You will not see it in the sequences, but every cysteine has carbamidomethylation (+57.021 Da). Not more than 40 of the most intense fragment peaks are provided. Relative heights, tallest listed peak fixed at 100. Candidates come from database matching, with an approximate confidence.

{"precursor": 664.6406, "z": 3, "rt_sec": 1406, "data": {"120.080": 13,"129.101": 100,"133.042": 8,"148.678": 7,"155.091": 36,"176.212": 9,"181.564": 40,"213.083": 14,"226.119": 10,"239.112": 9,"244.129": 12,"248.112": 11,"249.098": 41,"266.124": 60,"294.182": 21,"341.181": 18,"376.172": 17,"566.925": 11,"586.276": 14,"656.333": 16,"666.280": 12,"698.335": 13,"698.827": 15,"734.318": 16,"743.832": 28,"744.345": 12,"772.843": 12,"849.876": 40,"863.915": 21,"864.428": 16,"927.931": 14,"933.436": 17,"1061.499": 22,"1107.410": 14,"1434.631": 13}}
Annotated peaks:
294.182  y2+
666.280  y5+
863.915  y15++
927.931  y16++
266.124  b2+
743.832  b13++
849.876  b15++
248.112  b2-H2O+
249.098  b2-NH3+
376.172  b3-H2O+
341.181  int PDK
120.080  immonium F
133.042  immonium C(cam)
Putative peptide: HQQAKFGRNGSDCPDKF
Estimated probability: 90%
Modifications: only the fixed ones
Chemical formula: C84H126N28O27S
Mass error: -3.4 ppm
Intensity explained: 42%
Bonds covered: 5 of 16
Organism: Homo sapiens
Measured neutral mass: 1990.900 Da
Residues whose order the peaks leave open: Q3-D12, P14-D15, K16-F17

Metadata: Sample: Homo sapiens. The sample: material: tear fluid; extract: endogenous peptides (10 kDa filtrate). These are peptides measured without any protease digest. Data were collected with HCD fragmentation on Orbitrap Eclipse.